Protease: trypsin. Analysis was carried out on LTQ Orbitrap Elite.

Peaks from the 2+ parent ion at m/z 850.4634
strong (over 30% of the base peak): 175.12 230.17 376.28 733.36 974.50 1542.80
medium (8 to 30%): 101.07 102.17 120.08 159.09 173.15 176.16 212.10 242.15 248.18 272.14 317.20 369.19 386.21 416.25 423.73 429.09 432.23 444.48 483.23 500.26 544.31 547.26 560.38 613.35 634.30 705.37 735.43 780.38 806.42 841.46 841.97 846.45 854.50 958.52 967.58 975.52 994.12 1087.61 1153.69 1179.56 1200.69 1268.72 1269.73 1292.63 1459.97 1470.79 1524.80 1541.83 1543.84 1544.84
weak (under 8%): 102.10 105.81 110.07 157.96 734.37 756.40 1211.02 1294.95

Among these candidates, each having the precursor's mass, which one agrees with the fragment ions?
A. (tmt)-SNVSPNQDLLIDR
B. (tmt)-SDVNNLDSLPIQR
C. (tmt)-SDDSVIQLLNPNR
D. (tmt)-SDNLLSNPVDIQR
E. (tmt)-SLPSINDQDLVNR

Answer: C
Ion matches (b and y): 2 for A, 3 for B, 13 for C, 4 for D and 2 for E.

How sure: confident
Labelled peaks:
101.07 → imm Q
175.12 → y1+
230.17 → intact tag
272.14 → y2-NH3+
317.20 → b1+
369.19 → y3-NH3+
386.21 → y3+
432.23 → b2+
483.23 → y4-NH3+
500.26 → y4+
547.26 → b3+
613.35 → y5+
634.30 → b4+
733.36 → b5+
841.46 → prec-H2O++
841.97 → prec-H2O++ iso1
846.45 → b6+
854.50 → y7+
967.58 → y8+
974.50 → b7+